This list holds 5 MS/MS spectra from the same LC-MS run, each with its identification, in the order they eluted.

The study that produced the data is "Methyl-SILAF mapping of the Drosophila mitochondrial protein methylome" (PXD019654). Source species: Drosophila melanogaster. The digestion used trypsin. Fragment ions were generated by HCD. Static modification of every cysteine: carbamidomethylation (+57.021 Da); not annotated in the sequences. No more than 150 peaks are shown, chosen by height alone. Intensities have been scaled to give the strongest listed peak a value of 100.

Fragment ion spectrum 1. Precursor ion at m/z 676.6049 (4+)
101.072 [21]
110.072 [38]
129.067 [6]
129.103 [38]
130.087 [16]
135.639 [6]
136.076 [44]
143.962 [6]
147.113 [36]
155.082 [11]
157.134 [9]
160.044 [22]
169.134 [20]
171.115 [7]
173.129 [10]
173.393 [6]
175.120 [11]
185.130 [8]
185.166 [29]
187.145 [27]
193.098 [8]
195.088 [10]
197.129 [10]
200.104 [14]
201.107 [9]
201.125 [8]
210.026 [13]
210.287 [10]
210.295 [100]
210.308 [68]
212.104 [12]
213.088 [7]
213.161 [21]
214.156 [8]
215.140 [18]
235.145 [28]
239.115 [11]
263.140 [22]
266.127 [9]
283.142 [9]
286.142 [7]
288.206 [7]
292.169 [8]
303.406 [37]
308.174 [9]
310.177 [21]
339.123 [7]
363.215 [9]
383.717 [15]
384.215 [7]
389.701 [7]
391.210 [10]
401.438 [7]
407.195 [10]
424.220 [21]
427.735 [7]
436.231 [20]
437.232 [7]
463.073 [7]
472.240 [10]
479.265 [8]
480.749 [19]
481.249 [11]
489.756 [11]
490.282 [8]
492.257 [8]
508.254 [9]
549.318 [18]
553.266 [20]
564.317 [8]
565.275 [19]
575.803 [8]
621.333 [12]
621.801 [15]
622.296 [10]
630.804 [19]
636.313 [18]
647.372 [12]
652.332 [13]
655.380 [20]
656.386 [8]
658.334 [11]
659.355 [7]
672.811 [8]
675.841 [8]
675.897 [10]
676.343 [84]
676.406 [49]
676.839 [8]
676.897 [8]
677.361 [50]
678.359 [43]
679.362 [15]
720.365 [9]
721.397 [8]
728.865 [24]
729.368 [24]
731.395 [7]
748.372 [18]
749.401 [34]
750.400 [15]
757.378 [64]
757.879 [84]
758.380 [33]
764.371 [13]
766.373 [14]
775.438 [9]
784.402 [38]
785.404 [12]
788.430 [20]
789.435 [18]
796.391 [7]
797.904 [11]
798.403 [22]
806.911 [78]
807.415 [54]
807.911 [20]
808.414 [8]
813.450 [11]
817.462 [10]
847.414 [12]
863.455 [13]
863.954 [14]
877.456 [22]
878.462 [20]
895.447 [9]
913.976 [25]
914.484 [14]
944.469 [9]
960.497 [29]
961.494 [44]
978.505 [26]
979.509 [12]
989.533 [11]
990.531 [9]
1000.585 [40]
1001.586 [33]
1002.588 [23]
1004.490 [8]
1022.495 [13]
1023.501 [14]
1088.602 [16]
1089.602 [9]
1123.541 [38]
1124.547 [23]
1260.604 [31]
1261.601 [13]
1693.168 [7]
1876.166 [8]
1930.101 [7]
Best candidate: IGHQLEAQTLVGPVHTQQNVENYK 99%
Mods: none | Monoisotopic mass: 2702.3776 Da | Explained intensity: 52% | Protein: aldehyde dehydrogenase (NAD(+)) (Aldh7A1, Q8SXQ1) | Location: 358-381 | Precursor neutral mass: 2702.390 Da
Annotation: y1 at 147.113 | y2 at 310.177 | y3 at 424.220 | y4 at 553.266 | y5 at 652.332 | y6 at 766.373 | y8 at 1022.495 | y9 at 1123.541 | y10 at 1260.604 | y10++ at 630.804 | y12++ at 728.865 | y13++ at 757.378 | y14++ at 806.911 | y15++ at 863.455 | y16++ at 913.976 | b2 at 171.115 | b3 at 308.174 | b4 at 436.231 | b5 at 549.318 | b7 at 749.401 | b8 at 877.456 | b9 at 978.505 | b9++ at 489.756 | y1-H2O at 129.103 | y1-NH3 at 130.087 | y2-H2O at 292.169 | y3-NH3 at 407.195 | y6-H2O at 748.372 | y8-H2O at 1004.490 | y10-H2O++ at 621.801 | y14-H2O++ at 797.904 | y14-NH3++ at 798.403 | b9-H2O at 960.497 | b9-H2O++ at 480.749 | a7 at 721.397 | int. GP at 155.082 | int. PV-CO at 169.134 | int. LV-CO at 185.166 | int. TL-CO at 187.145 | int. GH at 195.088 | int. PV at 197.129 | int. AQ at 200.104 | int. LV at 213.161 | int. TL at 215.140 | int. HT at 239.115 | int. HQ at 266.127 | int. GPVH at 391.210 | int. HQLE at 508.254 | immonium Q at 101.072 | immonium H at 110.072 | immonium Y at 136.076 | b4 13C at 437.232 | b9-H2O++ 13C at 481.249 | y12++ 13C at 729.368 | b7 13C at 750.400 | y13++ 13C at 757.879 | y13++ 13C2 at 758.380 | y14++ 13C at 807.415 | y14++ 13C2 at 807.911 | y14++ 13C3 at 808.414 | y15++ 13C at 863.954 | b8 13C at 878.462 | y16++ 13C at 914.484 | b9 13C at 979.509 | y8 13C at 1023.501 | y9 13C at 1124.547 | y10 13C at 1261.601

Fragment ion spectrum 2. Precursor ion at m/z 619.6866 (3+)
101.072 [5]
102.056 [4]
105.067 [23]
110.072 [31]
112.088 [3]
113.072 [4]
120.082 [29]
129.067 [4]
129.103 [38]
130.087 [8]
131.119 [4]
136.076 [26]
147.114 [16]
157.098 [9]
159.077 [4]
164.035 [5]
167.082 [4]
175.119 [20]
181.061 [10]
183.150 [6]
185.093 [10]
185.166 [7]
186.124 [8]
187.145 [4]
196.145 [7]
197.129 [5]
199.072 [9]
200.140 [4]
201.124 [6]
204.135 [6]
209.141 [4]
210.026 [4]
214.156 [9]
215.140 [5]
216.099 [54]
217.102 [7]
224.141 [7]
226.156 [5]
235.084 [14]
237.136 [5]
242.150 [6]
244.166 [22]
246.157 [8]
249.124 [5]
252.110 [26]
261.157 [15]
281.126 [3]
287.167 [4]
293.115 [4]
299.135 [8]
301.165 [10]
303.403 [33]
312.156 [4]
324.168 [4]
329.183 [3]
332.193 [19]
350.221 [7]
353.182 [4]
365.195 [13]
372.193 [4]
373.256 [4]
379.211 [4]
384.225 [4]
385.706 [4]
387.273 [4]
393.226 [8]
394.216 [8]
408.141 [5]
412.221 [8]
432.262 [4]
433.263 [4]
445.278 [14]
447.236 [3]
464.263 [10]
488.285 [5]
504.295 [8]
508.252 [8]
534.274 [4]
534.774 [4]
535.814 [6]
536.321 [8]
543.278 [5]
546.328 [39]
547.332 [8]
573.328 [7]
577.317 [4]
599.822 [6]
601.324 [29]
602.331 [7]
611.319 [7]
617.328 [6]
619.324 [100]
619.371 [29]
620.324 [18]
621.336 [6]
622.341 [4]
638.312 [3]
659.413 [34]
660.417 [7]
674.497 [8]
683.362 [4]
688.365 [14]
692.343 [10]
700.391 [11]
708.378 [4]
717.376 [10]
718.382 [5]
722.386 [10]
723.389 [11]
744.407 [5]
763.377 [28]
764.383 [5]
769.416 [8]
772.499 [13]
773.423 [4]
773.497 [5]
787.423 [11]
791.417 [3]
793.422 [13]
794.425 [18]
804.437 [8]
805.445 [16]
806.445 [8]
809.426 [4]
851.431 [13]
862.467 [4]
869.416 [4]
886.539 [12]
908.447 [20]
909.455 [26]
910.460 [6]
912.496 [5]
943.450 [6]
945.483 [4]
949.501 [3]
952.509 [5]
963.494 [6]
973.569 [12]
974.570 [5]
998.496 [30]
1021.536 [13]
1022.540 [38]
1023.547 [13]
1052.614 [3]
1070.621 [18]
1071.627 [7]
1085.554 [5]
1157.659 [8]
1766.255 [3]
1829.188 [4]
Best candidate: NHIVHVSPSNLITIAGGK 99%
Mods: none | Monoisotopic mass: 1856.0268 Da | Explained intensity: 35% | Protein: Glycerol-3-phosphate dehydrogenase (Gpo1, Q7K569) | Location: 412-429 | Precursor neutral mass: 1856.038 Da
Annotation: y1 at 147.114 | y2 at 204.135 | y3 at 261.157 | y4 at 332.193 | y5 at 445.278 | y6 at 546.328 | y7 at 659.413 | y8 at 772.499 | y9 at 886.539 | y10 at 973.569 | y11 at 1070.621 | y11++ at 535.814 | y12 at 1157.659 | b2 at 252.110 | b3 at 365.195 | b4 at 464.263 | b5 at 601.324 | b5++ at 301.165 | b6 at 700.391 | b7 at 787.423 | b7++ at 394.216 | b10 at 1085.554 | b10++ at 543.278 | b11++ at 599.822 | y1-H2O at 129.103 | y1-NH3 at 130.087 | y2-H2O at 186.124 | y11-H2O at 1052.614 | b2-NH3 at 235.084 | b4-NH3 at 447.236 | b6-NH3 at 683.362 | b7-H2O at 769.416 | b7-NH3++ at 385.706 | b10-H2O++ at 534.274 | a5 at 573.328 | int. PSN-H2O at 281.126 | int. PSN at 299.135 | int. HVS at 324.168 | int. HIV at 350.221 | int. PSNL at 412.221 | immonium H at 110.072 | b10-H2O++ 13C at 534.774 | y6 13C at 547.332 | b5 13C at 602.331 | y7 13C at 660.417 | y8 13C at 773.497 | y10 13C at 974.570 | y11 13C at 1071.627
Probable co-eluting peptide: QIFYAEDVVR (2+), giving y1 at 175.119 | b2 at 242.150 | y3 at 373.256 | y4 at 488.285 | y5 at 617.328 | y6 at 688.365 | y7 at 851.431 | y8 at 998.496

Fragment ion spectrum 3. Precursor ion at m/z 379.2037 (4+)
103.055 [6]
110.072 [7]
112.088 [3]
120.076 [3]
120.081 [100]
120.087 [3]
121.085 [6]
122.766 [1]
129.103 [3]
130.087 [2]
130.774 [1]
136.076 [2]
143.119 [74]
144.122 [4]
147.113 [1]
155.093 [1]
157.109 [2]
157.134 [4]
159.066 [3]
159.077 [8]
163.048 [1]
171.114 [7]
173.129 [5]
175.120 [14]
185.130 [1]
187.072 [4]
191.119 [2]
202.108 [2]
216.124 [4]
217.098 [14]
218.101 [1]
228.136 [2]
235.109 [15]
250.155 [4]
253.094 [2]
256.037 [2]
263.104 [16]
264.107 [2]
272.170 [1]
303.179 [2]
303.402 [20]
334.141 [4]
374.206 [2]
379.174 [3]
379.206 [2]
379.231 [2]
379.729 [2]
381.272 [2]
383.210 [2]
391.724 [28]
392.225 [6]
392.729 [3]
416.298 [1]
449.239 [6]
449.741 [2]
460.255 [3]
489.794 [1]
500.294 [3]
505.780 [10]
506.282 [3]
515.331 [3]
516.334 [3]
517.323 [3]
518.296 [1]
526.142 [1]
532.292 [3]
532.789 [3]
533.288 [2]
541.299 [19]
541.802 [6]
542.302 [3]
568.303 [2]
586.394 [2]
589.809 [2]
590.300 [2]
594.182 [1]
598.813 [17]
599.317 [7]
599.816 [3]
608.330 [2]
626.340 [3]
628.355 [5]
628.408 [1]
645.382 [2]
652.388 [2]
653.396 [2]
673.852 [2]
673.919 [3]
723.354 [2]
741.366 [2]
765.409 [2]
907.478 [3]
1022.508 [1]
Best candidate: GLFDALDHQSVRR 99%
Mods: none | Monoisotopic mass: 1512.7797 Da | Explained intensity: 75% | Protein: Cytochrome c1, heme protein, mitochondrial (Cyt-c1, Q9VRL0) | Location: 81-93 | Precursor neutral mass: 1512.786 Da
Annotation: y1 at 175.120 | y4 at 517.323 | y5 at 645.382 | y6++ at 391.724 | y7++ at 449.239 | y8++ at 505.780 | y9++ at 541.299 | y10++ at 598.813 | b2 at 171.114 | y1-H2O at 157.109 | y4-NH3 at 500.294 | y5-NH3 at 628.355 | y6-NH3 at 765.409 | y6-NH3++ at 383.210 | y9-H2O++ at 532.292 | y9-NH3++ at 532.789 | y10-H2O++ at 589.809 | y10-NH3++ at 590.300 | a2 at 143.119 | p++++ at 379.206 | int. AL-CO at 157.134 | int. DA-CO at 159.077 | int. AL at 185.130 | int. DA at 187.072 | int. FD-CO at 235.109 | int. DH at 253.094 | int. FD at 263.104 | int. FDA at 334.141 | immonium H at 110.072 | immonium R-NH3 at 112.088 | immonium F at 120.081 | immonium F 13C at 121.085 | a2 13C at 144.122 | int. FD 13C at 264.107 | y6++ 13C at 392.225 | y6++ 13C2 at 392.729 | y7++ 13C at 449.741 | y8++ 13C at 506.282 | y9-NH3++ 13C at 533.288 | y9++ 13C at 541.802 | y9++ 13C2 at 542.302 | y10++ 13C at 599.317 | y10++ 13C2 at 599.816

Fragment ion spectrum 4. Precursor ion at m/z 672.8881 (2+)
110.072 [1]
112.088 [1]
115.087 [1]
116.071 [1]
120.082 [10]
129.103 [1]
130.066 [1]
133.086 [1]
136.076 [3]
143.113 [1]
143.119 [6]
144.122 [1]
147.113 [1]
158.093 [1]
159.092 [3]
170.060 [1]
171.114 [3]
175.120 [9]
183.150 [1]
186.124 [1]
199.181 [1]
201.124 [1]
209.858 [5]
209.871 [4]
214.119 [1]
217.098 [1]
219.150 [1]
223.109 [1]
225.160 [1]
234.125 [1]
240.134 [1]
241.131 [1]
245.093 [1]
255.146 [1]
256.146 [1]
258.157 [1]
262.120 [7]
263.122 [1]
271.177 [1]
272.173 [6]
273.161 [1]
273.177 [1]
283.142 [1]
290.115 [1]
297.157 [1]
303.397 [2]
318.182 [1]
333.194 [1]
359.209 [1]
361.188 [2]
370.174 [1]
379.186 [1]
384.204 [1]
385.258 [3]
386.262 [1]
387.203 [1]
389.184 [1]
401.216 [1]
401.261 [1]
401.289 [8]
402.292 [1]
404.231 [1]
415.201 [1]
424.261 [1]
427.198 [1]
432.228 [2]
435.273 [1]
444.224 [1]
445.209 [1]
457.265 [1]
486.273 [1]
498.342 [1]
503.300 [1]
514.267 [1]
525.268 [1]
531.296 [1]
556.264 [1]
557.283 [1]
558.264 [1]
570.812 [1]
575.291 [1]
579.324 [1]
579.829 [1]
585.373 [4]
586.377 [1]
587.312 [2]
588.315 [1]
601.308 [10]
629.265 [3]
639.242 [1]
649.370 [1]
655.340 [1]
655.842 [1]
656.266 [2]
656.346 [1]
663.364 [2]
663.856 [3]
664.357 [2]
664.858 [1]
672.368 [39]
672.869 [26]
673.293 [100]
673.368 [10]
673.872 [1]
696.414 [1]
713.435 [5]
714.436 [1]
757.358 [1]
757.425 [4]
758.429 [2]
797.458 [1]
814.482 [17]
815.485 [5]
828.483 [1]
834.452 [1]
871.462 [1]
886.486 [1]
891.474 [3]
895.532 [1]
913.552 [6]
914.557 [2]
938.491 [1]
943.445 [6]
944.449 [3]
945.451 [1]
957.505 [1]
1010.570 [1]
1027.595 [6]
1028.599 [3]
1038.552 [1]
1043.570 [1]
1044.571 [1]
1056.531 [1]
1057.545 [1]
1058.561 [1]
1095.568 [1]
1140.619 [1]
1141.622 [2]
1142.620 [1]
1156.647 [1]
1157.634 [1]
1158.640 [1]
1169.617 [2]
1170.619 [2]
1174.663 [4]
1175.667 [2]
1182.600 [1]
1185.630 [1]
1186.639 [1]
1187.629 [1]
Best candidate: AVFNVTQSLLPR 99%
Mods: none | Monoisotopic mass: 1343.7561 Da | Explained intensity: 29% | Precursor neutral mass: 1343.762 Da
Annotation: y1 at 175.120 | y2 at 272.173 | y3 at 385.258 | y4 at 498.342 | y5 at 585.373 | y6 at 713.435 | y7 at 814.482 | y8 at 913.552 | y9 at 1027.595 | y10 at 1174.663 | b2 at 171.114 | b3 at 318.182 | b4 at 432.228 | b5 at 531.296 | y1-NH3 at 158.093 | y2-NH3 at 255.146 | y7-NH3 at 797.458 | y8-H2O at 895.532 | y9-NH3 at 1010.570 | y10-H2O at 1156.647 | y10-NH3 at 1157.634 | y10-NH3++ at 579.324 | b4-NH3 at 415.201 | b5-NH3 at 514.267 | a2 at 143.119 | a4 at 404.231 | a5 at 503.300 | int. NV-CO at 186.124 | int. VT at 201.124 | int. NV at 214.119 | int. FN-CO at 234.125 | int. FN at 262.120 | int. VFN at 361.188 | immonium R-NH3 at 112.088 | immonium F at 120.082 | a2 13C at 144.122 | int. FN 13C at 263.122 | y2 13C at 273.177 | y3 13C at 386.262 | y10-NH3++ 13C at 579.829 | y5 13C at 586.377 | y6 13C at 714.436 | y7 13C at 815.485 | y8 13C at 914.557 | y9 13C at 1028.599 | y10-NH3 13C at 1158.640 | y10 13C at 1175.667

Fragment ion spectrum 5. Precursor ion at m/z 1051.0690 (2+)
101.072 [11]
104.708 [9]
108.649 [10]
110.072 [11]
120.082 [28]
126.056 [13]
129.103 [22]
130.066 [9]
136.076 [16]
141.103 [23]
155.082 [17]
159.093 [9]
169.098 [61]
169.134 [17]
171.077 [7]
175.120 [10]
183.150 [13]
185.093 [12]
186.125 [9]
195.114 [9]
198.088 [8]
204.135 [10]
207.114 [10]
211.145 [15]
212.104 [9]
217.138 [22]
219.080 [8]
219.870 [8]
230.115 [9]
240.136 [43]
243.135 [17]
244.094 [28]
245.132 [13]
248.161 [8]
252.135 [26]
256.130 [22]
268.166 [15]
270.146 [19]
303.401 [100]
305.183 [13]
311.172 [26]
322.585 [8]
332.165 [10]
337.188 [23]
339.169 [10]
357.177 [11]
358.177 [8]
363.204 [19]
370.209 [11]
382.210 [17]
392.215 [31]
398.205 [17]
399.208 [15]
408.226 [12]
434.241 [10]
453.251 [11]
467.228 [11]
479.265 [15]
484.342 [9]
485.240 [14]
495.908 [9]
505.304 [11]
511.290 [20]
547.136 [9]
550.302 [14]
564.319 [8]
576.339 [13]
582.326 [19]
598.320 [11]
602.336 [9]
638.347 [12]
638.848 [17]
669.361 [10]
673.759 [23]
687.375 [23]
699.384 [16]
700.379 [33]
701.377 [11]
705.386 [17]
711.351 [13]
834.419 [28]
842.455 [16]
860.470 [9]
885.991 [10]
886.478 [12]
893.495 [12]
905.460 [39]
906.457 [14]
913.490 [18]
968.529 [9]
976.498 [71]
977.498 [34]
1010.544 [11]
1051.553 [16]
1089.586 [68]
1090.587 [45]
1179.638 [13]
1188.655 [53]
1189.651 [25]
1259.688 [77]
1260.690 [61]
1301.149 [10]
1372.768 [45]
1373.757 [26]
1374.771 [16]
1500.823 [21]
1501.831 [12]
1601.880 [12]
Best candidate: LMSPATQLAVLAAEEALSTGK 99%
Mods: none | Monoisotopic mass: 2100.1137 Da | Explained intensity: 48% | Precursor neutral mass: 2100.123 Da
Annotation: y2 at 204.135 | y3 at 305.183 | y4 at 392.215 | y5 at 505.304 | y6 at 576.339 | y7 at 705.386 | y8 at 834.419 | y9 at 905.460 | y10 at 976.498 | y11 at 1089.586 | y12 at 1188.655 | y13 at 1259.688 | y14 at 1372.768 | y15 at 1500.823 | y16 at 1601.880 | b2 at 245.132 | b3 at 332.165 | b8 at 842.455 | b9 at 913.490 | y1-H2O at 129.103 | y2-H2O at 186.125 | y7-H2O at 687.375 | b7-H2O at 711.351 | b12-NH3 at 1179.638 | a2 at 217.138 | int. PAT-H2O at 252.135 | int. SPA at 256.130 | int. PAT at 270.146 | int. SPAT at 357.177 | int. PATQ at 398.205 | int. PATQL at 511.290 | int. PATQLA at 582.326 | immonium Q at 101.072 | y9 13C at 906.457 | y10 13C at 977.498 | y11 13C at 1090.587 | y12 13C at 1189.651 | y13 13C at 1260.690 | y15 13C at 1501.831